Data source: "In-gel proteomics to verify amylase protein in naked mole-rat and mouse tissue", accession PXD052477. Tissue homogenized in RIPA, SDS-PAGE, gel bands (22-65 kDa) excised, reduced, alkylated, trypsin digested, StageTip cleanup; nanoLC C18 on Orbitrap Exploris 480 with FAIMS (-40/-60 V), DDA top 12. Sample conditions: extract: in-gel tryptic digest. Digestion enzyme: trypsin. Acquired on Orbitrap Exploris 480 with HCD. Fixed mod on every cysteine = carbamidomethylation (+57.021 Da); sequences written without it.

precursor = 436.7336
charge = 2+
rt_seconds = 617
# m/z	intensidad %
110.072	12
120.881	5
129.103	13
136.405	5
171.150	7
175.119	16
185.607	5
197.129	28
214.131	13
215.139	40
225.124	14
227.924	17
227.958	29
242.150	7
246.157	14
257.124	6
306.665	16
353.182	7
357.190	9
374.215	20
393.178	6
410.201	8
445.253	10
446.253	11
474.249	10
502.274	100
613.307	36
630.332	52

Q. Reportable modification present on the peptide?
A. Negative.

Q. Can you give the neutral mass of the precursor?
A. 871.453 Da, where the mass equals 2 times (m/z − 1.00728).

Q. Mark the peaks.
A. 175.119 y1, 246.157 y2, 374.215 y3, 445.253 y4, 502.274 y5, 630.332 y6, 357.190 y3-NH3, 613.307 y6-NH3, 225.124 b2-H2O, 353.182 b3-H2O, 410.201 b4-H2O, 215.139 a2, 242.150 int(LQ), 257.124 int(QGA)

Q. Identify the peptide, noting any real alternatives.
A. {"ELQGAQAR": 0.99}

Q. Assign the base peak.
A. The signal at m/z 502.274 is annotated y5: the last 5 residues (GAQAR), charge 1+.

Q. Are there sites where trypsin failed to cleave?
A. The peptide contains none.

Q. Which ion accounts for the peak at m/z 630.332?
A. At m/z 630.332 the ion is y6, which denotes the last 6 residues (QGAQAR), charge 1+.